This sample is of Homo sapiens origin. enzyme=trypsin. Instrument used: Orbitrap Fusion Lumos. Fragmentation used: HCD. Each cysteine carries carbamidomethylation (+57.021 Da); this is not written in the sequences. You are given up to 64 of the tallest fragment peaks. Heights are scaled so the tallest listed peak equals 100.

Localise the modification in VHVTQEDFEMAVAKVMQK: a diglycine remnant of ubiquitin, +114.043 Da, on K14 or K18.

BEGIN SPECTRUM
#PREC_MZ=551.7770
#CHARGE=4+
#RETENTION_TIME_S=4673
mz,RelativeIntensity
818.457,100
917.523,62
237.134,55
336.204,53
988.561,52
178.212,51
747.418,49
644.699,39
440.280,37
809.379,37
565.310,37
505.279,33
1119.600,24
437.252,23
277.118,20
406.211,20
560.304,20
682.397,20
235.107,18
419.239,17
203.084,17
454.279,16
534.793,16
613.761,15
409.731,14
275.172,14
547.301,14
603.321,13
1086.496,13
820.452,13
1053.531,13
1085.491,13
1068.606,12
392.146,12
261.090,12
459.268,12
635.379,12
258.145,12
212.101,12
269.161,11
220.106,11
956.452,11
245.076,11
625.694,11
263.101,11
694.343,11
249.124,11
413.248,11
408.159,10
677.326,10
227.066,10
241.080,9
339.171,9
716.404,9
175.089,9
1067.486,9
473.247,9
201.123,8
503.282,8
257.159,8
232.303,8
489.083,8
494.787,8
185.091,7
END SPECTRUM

Answer: K14 (VHVTQEDFEMAVAK[+114.0429]VMQK). Judged by y2+ at 275.172, y3+ at 406.211 and y4+ at 505.279, the fit is to K14 and not to K18.

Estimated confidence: 0.99
Peak identities:
* 275.172 = y2+
* 406.211 = y3+
* 505.279 = y4+
* 747.418 = y5+
* 818.457 = y6+
* 409.731 = y6++
* 917.523 = y7+
* 459.268 = y7++
* 988.561 = y8+
* 494.787 = y8++
* 1119.600 = y9+
* 560.304 = y9++
* 237.134 = b2+
* 336.204 = b3+
* 437.252 = b4+
* 565.310 = b5+
* 809.379 = b7+
* 956.452 = b8+
* 1085.491 = b9+
* 257.159 = y2-H2O+
* 258.145 = y2-NH3+
* 419.239 = b4-H2O+
* 547.301 = b5-H2O+
* 677.326 = b6-NH3+
* 1067.486 = b9-H2O+
* 175.089 = int(MA-CO)
* 201.123 = int(VT)
* 203.084 = int(MA)
* 227.066 = int(ED-H2O)
* 235.107 = int(DF-CO)
* 245.076 = int(ED)
* 249.124 = int(FE-CO)
* 261.090 = int(EM)
* 263.101 = int(DF)
* 277.118 = int(FE)
* 392.146 = int(EDF)
* 408.159 = int(FEM)
* 413.248 = int(VAK[+114.0429])
* 1086.496 = b9+ isotope